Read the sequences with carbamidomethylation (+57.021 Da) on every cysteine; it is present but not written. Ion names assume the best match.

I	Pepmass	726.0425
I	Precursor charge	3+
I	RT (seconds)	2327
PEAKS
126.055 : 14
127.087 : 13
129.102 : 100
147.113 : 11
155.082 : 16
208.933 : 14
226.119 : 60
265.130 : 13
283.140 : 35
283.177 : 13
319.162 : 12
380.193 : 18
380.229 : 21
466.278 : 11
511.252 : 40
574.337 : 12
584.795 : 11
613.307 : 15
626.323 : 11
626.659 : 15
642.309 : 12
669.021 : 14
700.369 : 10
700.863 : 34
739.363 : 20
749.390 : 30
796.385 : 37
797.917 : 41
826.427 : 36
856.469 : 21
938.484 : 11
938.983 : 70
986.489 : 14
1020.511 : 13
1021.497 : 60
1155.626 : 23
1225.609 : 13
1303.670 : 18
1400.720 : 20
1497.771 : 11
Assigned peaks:
147.113 y1
319.162 y3
642.309 y6
739.363 y7
796.385 y8
1021.497 y10
511.252 y10^2
1303.670 y13
1400.720 y14
700.863 y14^2
1497.771 y15
749.390 y15^2
797.917 y16^2
826.427 y17^2
938.983 y19^2
626.323 y19^3
669.021 y20^3
1155.626 b12
129.102 y1-H2O
283.140 b3-NH3
380.193 b4-NH3
127.087 int. GP-CO
155.082 int. GP
226.119 int. PQ
283.177 int. PGK
380.229 int. PPGK
574.337 int. PPPPGK
626.659 y19^3 iso1
Possible peptides:
1) GNKPQGPPPPGKPQGPPPQ(+0.98)GDK (99%)
Molecular formula: C96H150N28O30 | Theoretical neutral mass: 2175.1073 Da | Backbone bonds with an ion: 13 of 21 | Residues whose order the peaks leave open: G1-N2, P4-Q5, P10-K12, P13-Q14, P17-Q19, G20-D21

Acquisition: The sample comes from Homo sapiens. Experimental condition: material: stimulated saliva; extract: LysC and trypsin digest; method: nano-LC C18 reversed phase, Q Exactive HF, top12 DDA HCD. Fragmentation was carried out by HCD.